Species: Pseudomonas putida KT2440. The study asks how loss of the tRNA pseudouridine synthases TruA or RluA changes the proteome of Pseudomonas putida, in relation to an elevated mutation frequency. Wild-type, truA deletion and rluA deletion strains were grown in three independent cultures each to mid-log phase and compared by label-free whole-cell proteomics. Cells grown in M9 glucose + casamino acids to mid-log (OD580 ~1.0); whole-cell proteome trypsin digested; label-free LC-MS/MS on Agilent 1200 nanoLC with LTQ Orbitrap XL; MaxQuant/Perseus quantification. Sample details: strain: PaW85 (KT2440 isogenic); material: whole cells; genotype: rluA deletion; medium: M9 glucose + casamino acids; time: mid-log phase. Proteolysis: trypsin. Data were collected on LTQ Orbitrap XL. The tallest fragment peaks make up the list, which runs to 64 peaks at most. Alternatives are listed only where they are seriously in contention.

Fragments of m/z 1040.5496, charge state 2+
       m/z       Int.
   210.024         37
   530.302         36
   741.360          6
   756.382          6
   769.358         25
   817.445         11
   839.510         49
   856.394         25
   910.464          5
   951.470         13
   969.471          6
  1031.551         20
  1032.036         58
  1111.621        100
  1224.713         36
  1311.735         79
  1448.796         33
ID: IFADNAHSIGNTPLVQINR, very likely, 90%
Intensity explained: 91%
Backbone bonds with an ion: 8 of 18
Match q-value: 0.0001
Protein's organism: Pseudomonas putida
Measured neutral mass: 2079.085 Da
Ion assignments:
| m/z | ion |
|---|---|
| 530.302 | y4 |
| 769.358 | b7 |
| 817.445 | y15++ |
| 839.510 | y7 |
| 856.394 | b8 |
| 910.464 | y17++ |
| 951.470 | b9-H2O |
| 969.471 | b9 |
| 1031.551 | p-H2O++ |
| 1032.036 | p-NH3++ |
| 1111.621 | y10 |
| 1224.713 | y11 |
| 1311.735 | y12 |
| 1448.796 | y13 |